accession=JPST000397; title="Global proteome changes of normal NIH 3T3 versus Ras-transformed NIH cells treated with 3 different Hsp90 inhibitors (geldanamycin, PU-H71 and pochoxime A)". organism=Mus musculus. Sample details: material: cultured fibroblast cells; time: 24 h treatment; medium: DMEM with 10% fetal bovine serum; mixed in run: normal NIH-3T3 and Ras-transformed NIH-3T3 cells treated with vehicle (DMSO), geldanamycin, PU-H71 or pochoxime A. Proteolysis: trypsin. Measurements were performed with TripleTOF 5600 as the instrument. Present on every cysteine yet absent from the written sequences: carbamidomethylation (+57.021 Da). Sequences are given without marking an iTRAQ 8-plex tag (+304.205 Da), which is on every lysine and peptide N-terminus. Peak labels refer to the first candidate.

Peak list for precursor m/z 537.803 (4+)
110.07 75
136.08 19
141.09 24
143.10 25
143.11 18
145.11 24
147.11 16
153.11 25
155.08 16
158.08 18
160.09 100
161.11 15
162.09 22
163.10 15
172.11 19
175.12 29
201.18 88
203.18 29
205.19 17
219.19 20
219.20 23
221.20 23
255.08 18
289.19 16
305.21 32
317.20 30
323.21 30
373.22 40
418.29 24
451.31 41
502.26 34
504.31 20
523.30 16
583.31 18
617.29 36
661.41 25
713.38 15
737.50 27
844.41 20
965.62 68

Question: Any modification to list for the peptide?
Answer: No reportable modification.

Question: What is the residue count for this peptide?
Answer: The peptide has 13 residues.

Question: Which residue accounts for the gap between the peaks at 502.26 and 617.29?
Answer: Subtraction gives 115.03, which matches the residue mass of aspartate (D) (115.03).

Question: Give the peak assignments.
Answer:
  965.62 b3
  373.22 y3
  617.29 y5
  502.26 y4
  305.21 tag ion
  175.12 y1
  737.50 b1
  844.41 y7

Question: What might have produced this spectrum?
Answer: KLDPLENLDEPTR [99%]

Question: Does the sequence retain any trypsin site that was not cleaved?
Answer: Yes, 1: after K1.

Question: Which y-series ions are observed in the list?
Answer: y1, y3, y4, y5 and y7.

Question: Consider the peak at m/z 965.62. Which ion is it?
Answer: m/z 965.62 represents b3, namely the first 3 residues (KLD), charge 1+.